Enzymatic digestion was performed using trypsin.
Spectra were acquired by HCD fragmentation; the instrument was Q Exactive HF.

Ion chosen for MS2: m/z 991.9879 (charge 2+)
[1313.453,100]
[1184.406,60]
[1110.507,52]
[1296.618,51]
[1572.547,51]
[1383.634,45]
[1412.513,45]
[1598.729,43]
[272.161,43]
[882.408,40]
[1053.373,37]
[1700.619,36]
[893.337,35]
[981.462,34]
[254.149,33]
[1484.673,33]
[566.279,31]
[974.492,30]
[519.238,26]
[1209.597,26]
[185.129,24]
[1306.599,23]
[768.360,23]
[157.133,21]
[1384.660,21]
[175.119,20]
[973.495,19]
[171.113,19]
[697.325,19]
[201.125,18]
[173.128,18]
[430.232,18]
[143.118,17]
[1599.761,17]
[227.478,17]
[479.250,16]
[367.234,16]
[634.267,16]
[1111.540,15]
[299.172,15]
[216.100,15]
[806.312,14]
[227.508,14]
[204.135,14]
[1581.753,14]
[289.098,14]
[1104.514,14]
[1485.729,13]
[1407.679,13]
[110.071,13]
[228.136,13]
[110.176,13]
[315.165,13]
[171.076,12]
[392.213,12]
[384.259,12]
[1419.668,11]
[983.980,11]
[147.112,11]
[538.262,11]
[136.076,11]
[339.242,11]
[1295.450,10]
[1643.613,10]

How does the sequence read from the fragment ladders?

With a charge of 2+, the precursor at m/z 991.9879 amounts to 1981.961 Da as a neutral molecule.

y ladder (C-terminus first), start = water + proton (19.018):
y1 147.112: +128.094 = K
y2 204.135: +57.023 = G
y4 392.213: +188.078 = a mass that would fit G + M, or S + T
y5 479.250: +87.037 = S
y6 566.279: +87.029 = S
y7 697.325: +131.046 = M
y8 768.360: +71.035 = A
y9 882.408: +114.048 = N
y10 981.462: +99.054 = V
y11 1110.507: +129.045 = E
y13 1296.618: +186.111 = a mass that would fit S + V
y14 1383.634: +87.016 = S
y15 1484.673: +101.039 = T
y16 1598.729: +114.056 = N
Interval from the last y ion to the full peptide (MH+): 384.24 = a gap, left open

b series, N-terminal residue first, counted from a proton (1.007):
b2 185.129: +184.122 = a mass that would fit A + L/I
b3 272.161: +87.032 = S

The complement of y 1598.729 lies 113.09 from b 272.161: L/I

Combined: [184.122 Da]SLNTS[186.111 Da]EVNAMSS[188.078 Da]GK. These steps give only the mass of each gap. Read L as L or I.

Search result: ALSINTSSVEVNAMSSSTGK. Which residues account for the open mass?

184.122: AL, 184.121 by calculation
186.111: SV, 186.100 by calculation
188.078: ST, 188.080 by calculation
Whole peptide: calculated 1981.963 Da, measured 1981.961.

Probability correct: 99%
Interpreted peaks: y1 147.11, y2 204.14, y4 392.21, y5 479.25, y6 566.28, y7 697.33, y8 768.36, y9 882.41, y10 981.46, y11 1110.51, y12 1209.60, y13 1296.62, y14 1383.63, y15 1484.67, y16 1598.73, b2 185.13, b3 272.16, b3-H2O 254.15, b4-H2O 367.23, a2 157.13, internal-SIN 315.17